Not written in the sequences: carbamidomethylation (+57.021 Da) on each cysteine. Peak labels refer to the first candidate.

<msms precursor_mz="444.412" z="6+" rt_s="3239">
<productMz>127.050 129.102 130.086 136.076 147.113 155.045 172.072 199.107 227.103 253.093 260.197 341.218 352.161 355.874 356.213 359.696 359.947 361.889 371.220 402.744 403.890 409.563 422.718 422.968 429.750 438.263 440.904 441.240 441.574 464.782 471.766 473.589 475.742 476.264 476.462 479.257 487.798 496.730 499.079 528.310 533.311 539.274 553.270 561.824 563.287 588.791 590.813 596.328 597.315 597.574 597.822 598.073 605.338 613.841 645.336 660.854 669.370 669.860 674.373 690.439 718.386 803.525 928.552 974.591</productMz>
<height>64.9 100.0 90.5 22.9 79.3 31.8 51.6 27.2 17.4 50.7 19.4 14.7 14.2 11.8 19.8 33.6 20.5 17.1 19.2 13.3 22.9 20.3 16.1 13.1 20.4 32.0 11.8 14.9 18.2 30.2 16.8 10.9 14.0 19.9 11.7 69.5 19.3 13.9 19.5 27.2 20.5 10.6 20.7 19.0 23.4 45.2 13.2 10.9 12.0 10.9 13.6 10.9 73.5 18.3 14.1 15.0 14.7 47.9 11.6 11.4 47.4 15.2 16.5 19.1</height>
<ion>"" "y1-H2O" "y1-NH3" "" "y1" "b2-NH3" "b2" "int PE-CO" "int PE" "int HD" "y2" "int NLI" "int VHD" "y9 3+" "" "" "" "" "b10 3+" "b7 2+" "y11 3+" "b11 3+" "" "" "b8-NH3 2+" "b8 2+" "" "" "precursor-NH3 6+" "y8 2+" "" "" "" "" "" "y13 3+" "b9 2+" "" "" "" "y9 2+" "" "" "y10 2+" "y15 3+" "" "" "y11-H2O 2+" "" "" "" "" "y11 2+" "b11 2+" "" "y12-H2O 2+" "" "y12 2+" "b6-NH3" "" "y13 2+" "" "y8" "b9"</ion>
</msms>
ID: GNLIRHLAVHDPESGHQERALALK - high, 99%
Modifications: none
Monoisotopic mass: 2660.4259 Da
Matched intensity: 66%
Backbone bonds with an ion: 13 of 23
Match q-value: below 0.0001
Protein: Transcriptional repressor CTCFL-like (LOC113503682, A0A7E5WLA4)
Protein positions: 489-512
Organism: Trichoplusia ni
Observed mass: 2660.428 Da

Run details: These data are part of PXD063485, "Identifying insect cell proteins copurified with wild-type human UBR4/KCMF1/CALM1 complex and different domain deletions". In terms of species, the sample is from Trichoplusia ni. Conditions of this sample: strain: High Five cells; material: purified recombinant human UBR4/KCMF1/CALM1 complex with copurified insect proteins; extract: HisTrap affinity and size-exclusion purification. The protein sample was treated with trypsin for digestion. The peptide ions were fragmented by HCD; the mass spectrometer was Orbitrap Exploris 480.